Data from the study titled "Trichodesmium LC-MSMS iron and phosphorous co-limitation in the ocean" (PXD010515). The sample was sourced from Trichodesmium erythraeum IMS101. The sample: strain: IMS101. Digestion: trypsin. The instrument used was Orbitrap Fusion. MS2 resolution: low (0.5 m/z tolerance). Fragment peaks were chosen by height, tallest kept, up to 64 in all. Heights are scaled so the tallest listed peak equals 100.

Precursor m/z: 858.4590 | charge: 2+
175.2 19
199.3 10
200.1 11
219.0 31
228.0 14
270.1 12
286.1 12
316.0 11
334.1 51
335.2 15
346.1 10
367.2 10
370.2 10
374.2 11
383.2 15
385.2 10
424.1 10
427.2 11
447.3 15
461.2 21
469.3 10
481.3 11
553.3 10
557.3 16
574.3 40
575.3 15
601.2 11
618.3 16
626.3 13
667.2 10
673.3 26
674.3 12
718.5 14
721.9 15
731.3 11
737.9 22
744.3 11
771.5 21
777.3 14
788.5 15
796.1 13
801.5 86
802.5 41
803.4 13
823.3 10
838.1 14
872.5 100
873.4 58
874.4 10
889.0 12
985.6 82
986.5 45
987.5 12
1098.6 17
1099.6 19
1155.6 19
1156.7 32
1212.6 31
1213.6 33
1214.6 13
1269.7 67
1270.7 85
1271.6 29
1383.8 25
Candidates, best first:
* M(ox)ADLGGGLLAGAVLSAQR (0.99)
PTMs: oxidation on M1
Theoretical neutral mass: 1714.9036 Da
Precursor error: -0.1 ppm
Matched intensity: 58%
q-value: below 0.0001
Precursor neutral mass: 1714.903 Da
Identified fragments: 175.2 = y1, 219.0 = b2, 286.1 = y2-NH3, 316.0 = b3-H2O, 334.1 = b3, 374.2 = y3, 447.3 = b4, 461.2 = y4, 557.3 = y5-NH3, 574.3 = y5, 575.3 = y5 iso1, 618.3 = b7, 673.3 = y6, 674.3 = y6 iso1, 731.3 = b8, 744.3 = y7, 801.5 = y8, 802.5 = y8 iso1, 872.5 = y9, 873.4 = y9 iso1, 985.6 = y10, 986.5 = y10 iso1, 1098.6 = y11, 1155.6 = y12, 1212.6 = y13, 1269.7 = y14